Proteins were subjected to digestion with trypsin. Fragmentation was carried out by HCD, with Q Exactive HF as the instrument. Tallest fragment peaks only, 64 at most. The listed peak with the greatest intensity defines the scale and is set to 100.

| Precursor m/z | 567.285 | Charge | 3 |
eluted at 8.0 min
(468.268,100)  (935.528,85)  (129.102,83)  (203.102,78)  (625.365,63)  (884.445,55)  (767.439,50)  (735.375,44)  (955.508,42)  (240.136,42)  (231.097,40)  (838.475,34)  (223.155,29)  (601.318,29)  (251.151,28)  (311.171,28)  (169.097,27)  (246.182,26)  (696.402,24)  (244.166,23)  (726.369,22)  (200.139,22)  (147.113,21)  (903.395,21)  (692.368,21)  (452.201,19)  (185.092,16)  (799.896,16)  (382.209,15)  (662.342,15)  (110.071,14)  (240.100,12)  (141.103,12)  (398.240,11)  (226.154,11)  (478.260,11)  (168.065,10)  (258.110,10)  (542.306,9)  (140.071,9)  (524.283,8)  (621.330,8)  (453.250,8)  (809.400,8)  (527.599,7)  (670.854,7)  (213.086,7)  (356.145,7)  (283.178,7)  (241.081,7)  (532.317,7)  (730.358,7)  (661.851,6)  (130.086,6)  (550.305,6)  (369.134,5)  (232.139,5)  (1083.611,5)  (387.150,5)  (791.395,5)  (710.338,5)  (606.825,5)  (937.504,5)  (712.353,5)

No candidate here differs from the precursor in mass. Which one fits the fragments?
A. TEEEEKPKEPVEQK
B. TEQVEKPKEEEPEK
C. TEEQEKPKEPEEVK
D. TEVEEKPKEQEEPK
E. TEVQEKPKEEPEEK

Option C.

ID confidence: 99%
Interpreted peaks: y1-18 (129.102), a2 (203.102), y12(2+) (735.375), y8 (955.508), b2 (231.097), y5 (601.318), y2 (246.182), y12-18(2+) (726.369), y1 (147.113), y13(2+) (799.896), y11-17(2+) (662.342), y8(2+) (478.260), y9(2+) (542.306), y11(2+) (670.854), b2-18 (213.086), int(EPE) (356.145), y6 (730.358), y11-18(2+) (661.851), y1-17 (130.086), y9 (1083.611), int(EEQ) (387.150), y13-17(2+) (791.395), int(PKEPEE) (710.338), y10(2+) (606.825), y8-18 (937.504), y6-18 (712.353)
Another precursor seems to contribute: AKPAAAPAAAAPK, 2+, precursor 567.83. Ions: b2 (200.139), y2 (244.166), y7 (625.365), y8 (696.402), y9 (767.439), y10 (838.475), y11 (935.528)